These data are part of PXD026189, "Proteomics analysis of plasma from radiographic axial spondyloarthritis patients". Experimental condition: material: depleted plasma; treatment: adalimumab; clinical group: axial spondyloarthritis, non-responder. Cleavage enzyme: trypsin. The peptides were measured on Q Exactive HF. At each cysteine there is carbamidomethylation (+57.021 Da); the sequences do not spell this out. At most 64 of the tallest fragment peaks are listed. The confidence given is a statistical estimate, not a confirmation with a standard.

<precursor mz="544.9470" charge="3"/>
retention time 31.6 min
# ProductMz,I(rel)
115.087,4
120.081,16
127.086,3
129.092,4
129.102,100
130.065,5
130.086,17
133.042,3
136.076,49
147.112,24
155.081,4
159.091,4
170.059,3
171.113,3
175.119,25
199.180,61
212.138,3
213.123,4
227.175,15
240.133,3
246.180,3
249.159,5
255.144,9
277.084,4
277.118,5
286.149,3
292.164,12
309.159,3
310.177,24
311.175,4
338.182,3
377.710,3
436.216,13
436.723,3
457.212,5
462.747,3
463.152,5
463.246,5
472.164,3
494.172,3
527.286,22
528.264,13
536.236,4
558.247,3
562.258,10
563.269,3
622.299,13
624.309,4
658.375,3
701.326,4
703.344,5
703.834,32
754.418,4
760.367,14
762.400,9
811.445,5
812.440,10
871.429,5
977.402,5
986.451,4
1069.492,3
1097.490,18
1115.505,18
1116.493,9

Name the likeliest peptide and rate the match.
  IIYKEN[Deamidated]ERFQ[Deamidated]YK (prob. 0.99)

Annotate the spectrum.
immonium F 120.081; y1-H2O 129.102; y1-NH3 130.086; immonium Y 136.076; y1 147.112; a2 199.180; b2 227.175; int FQ[Deamidated] 277.118; int ER 286.149; y2-H2O 292.164; y2 310.177; y6 2+ 436.216; int YKEN[Deamidated] 536.236; y8 2+ 558.247; int ERFQ[Deamidated] 562.258; y9 2+ 622.299; y10 2+ 703.834; y11 2+ 760.367; b6 762.400; y6 871.429; y7 986.451; y8-H2O 1097.490; y8 1115.505